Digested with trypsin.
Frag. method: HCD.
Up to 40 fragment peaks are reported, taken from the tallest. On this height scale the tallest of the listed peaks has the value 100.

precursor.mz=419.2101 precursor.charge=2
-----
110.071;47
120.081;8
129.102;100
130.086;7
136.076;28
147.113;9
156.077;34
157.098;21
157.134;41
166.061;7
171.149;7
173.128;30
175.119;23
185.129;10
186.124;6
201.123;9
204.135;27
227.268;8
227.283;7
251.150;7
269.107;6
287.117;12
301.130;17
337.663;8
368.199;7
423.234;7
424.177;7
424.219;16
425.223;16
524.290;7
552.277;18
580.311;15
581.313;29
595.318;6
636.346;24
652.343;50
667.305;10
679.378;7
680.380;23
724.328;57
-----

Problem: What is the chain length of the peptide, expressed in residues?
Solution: Residue count: 7.

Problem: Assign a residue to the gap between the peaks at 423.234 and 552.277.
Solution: Peak-to-peak difference 129.043; matches glutamate (E), residue mass 129.043.

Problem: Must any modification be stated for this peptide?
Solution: Modifications to report: none.

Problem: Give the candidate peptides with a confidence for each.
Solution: IGDETFR, confident, 98%

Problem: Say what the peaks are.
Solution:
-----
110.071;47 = unknown
120.081;8 = imm(F)
129.102;100 = unknown
130.086;7 = unknown
136.076;28 = unknown
147.113;9 = unknown
156.077;34 = unknown
157.098;21 = unknown
157.134;41 = unknown
166.061;7 = unknown
171.149;7 = unknown
173.128;30 = unknown
175.119;23 = y(1)
185.129;10 = unknown
186.124;6 = unknown
201.123;9 = unknown
204.135;27 = unknown
227.268;8 = unknown
227.283;7 = unknown
251.150;7 = unknown
269.107;6 = unknown
287.117;12 = unknown
301.130;17 = unknown
337.663;8 = unknown
368.199;7 = unknown
423.234;7 = y(3)
424.177;7 = unknown
424.219;16 = unknown
425.223;16 = unknown
524.290;7 = unknown
552.277;18 = y(4)
580.311;15 = unknown
581.313;29 = unknown
595.318;6 = unknown
636.346;24 = unknown
652.343;50 = unknown
667.305;10 = y(5)
679.378;7 = unknown
680.380;23 = unknown
724.328;57 = y(6)
-----

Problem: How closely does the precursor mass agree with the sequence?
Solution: The computed m/z is 419.2087; the error is therefore +3.4 ppm.